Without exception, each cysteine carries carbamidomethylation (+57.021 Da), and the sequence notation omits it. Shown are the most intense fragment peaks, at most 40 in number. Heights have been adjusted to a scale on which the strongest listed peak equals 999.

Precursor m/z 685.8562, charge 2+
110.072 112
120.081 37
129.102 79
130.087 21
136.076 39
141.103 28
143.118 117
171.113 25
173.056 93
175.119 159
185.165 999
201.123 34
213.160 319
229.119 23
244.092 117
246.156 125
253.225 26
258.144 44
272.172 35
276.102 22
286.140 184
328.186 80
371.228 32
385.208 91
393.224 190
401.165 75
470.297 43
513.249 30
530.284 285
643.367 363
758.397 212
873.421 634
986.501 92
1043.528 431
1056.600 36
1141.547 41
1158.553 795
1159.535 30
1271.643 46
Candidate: VLDGIDDIHFAR, probability 0.99
PTMs: none
Molecular formula: C61H95N17O19
Calculated mass: 1369.6990 Da
Cleavages seen: 11 of 11
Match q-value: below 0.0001
Observed mass: 1369.698 Da
Ions assigned:
m/z 185.165: a(2)
m/z 1158.553: y(10)
m/z 873.421: y(7)
m/z 1043.528: y(9)
m/z 643.367: y(5)
m/z 213.160: b(2)
m/z 530.284: y(4)
m/z 758.397: y(6)
m/z 393.224: y(3)
m/z 286.140: int(LDG)
m/z 175.119: y(1)
m/z 246.156: y(2)
m/z 143.118: int(GI-CO)
m/z 110.072: immonium H
m/z 173.056: int(DG)
m/z 986.501: y(8)
m/z 385.208: b(4)
m/z 328.186: b(3)
m/z 401.165: int(DGID)
m/z 1271.643: y(11)
m/z 120.081: immonium F
m/z 201.123: int(LD-CO)
m/z 513.249: int(DIHF)
m/z 171.113: int(GI)
m/z 229.119: int(LD)

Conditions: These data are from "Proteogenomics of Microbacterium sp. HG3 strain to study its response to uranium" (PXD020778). The sample comes from Microbacterium sp. The peptides come from proteins digested with trypsin. Mass spectrometer used: Q Exactive HF.